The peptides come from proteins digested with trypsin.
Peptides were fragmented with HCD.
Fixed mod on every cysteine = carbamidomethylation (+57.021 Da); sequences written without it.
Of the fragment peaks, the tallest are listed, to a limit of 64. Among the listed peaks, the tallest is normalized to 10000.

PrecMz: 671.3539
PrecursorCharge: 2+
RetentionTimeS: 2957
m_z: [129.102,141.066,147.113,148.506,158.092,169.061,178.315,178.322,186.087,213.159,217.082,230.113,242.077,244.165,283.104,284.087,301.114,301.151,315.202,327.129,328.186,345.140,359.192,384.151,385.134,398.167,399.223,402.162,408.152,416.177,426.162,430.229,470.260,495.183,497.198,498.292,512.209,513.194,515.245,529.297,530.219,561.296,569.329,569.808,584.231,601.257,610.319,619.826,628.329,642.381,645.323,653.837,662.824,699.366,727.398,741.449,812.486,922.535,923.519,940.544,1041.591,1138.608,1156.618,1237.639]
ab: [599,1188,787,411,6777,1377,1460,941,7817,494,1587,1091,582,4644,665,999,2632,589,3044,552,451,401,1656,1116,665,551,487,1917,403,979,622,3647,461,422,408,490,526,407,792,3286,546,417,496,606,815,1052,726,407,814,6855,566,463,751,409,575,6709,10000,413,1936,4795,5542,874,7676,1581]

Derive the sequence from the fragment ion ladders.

Precursor m/z 671.3539 at 2+ works out to 1340.693 Da neutral mass.

y series, read from the C-terminus, beginning at water plus a proton (19.018):
y1 147.113: +128.095 = K
y2 244.165: +97.052 = P
y3 315.202: +71.037 = A
y4 430.229: +115.027 = D
y5 529.297: +99.068 = V
y6 642.381: +113.084 = L/I
y7 741.449: +99.068 = V
y8 812.486: +71.037 = A
y9 940.544: +128.058 = Q
y10 1041.591: +101.047 = T
y11 1156.618: +115.027 = D
Gap between the last y ion and the whole peptide (MH+): 185.08 = a gap consistent with A + N, or G + Q

Starting from a proton (1.007), the b series reads from the N-terminus:
b2 186.087: +185.080 = a gap consistent with A + N, or G + Q
b3 301.114: +115.027 = D
b4 402.162: +101.048 = T
b5 530.219: +128.057 = Q
b6 601.257: +71.038 = A

The steps fix (185.080 Da)DTQAVLVDAPK, where a mass stands for residues that they leave open. I and L are not distinguished.

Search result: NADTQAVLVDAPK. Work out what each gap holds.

NA accounts for the 185.080 gap (calc. 185.080).
The whole peptide comes to 1340.694 Da, against 1340.693 measured.

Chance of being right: 99%
What each peak is: 129.102 -> y1-H2O | 147.113 -> y1 | 158.092 -> a2 | 169.061 -> b2-NH3 | 186.087 -> b2 | 213.159 -> int. VL | 217.082 -> int. DT | 230.113 -> int. TQ | 244.165 -> y2 | 283.104 -> b3-H2O | 284.087 -> b3-NH3 | 301.114 -> b3 | 301.151 -> int. TQA | 315.202 -> y3 | 327.129 -> int. DTQ-H2O | 328.186 -> int. LVD | 345.140 -> int. DTQ | 384.151 -> b4-H2O | 385.134 -> b4-NH3 | 399.223 -> int. LVDA | 402.162 -> b4 | 416.177 -> int. ADTQ | 430.229 -> y4 | 512.209 -> b5-H2O | 513.194 -> b5-NH3 | 529.297 -> y5 | 530.219 -> b5 | 569.808 -> y11-H2O²⁺ | 584.231 -> b6-NH3 | 601.257 -> b6 | 642.381 -> y6 | 741.449 -> y7 | 812.486 -> y8 | 922.535 -> y9-H2O | 923.519 -> y9-NH3 | 940.544 -> y9 | 1041.591 -> y10 | 1138.608 -> y11-H2O | 1156.618 -> y11